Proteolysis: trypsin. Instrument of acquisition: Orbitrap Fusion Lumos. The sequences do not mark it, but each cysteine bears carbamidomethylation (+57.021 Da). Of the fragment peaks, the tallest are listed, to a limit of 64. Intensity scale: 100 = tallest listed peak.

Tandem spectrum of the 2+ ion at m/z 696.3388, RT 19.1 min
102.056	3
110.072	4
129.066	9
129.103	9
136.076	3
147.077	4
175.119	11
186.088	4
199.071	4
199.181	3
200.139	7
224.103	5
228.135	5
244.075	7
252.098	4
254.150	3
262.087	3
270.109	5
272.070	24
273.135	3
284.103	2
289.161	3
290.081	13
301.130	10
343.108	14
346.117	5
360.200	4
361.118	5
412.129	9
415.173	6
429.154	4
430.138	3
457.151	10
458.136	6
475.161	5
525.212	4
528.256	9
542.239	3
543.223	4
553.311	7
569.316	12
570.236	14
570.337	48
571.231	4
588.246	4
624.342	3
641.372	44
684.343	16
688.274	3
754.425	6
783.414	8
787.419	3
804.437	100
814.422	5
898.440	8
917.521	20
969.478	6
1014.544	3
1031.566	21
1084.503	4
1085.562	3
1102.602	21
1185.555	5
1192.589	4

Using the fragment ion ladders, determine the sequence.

In neutral form, the 2+ precursor at m/z 696.3388 has a mass of 1390.663 Da.

y series, read from the C-terminus, starting from water plus a proton (19.018):
y1 175.119: +156.101 = R
y2 289.161: +114.042 = N
y3 360.200: +71.039 = A
y5 570.337: +210.137 = maybe L/I + P; order not shown
y6 641.372: +71.035 = A
y7 804.437: +163.065 = Y
y8 917.521: +113.084 = L/I
y9 1031.566: +114.045 = N
y10 1102.602: +71.036 = A
Step from the final y ion to the whole peptide (MH+): 289.07 = maybe C(+57.02) + E; order not shown

Series: b; read from: N-terminus; start: a proton (1.007):
b2 290.081: +289.074 = maybe C(+57.02) + E; order not shown
b3 361.118: +71.037 = A
b4 475.161: +114.043 = N
b5 588.246: +113.085 = L/I

Sequence with mass gaps: [289.074 Da]ANLYA[210.137 Da]ANR. L is written for L/I.

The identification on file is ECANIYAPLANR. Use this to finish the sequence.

Gap 289.074 -> EC(cam) (289.073)
Gap 210.137 -> PL (210.137)
Calculated mass 1390.666 Da; observed 1390.663 Da.

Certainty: high
Marked peaks: a1 (102.056), imm(Y) (136.076), y1 (175.119), int. AN (186.088), int. NI-CO (200.139), int. NI (228.135), a2 (262.087), b2-H2O (272.070), y2 (289.161), b2 (290.081), b3-H2O (343.108), int. CAN (346.117), y3 (360.200), b3 (361.118), b4-H2O (457.151), b4-NH3 (458.136), b4 (475.161), y5-NH3 (553.311), b5-H2O (570.236), y5 (570.337), b5 (588.246), y6-NH3 (624.342), y6 (641.372), y7 (804.437), y8 (917.521), y9-NH3 (1014.544), y9 (1031.566), y10 (1102.602)
Probable second peptide in the scan: YHNIIIM(ox)TDADVDGSHIR, charge 3, m/z 696.00; its peaks: b2 (301.130), b3 (415.173), b4 (528.256), y5 (569.316), y6 (684.343), b6 (754.425), y7 (783.414), y8 (898.440), y9 (969.478), y10 (1084.503), y11 (1185.555)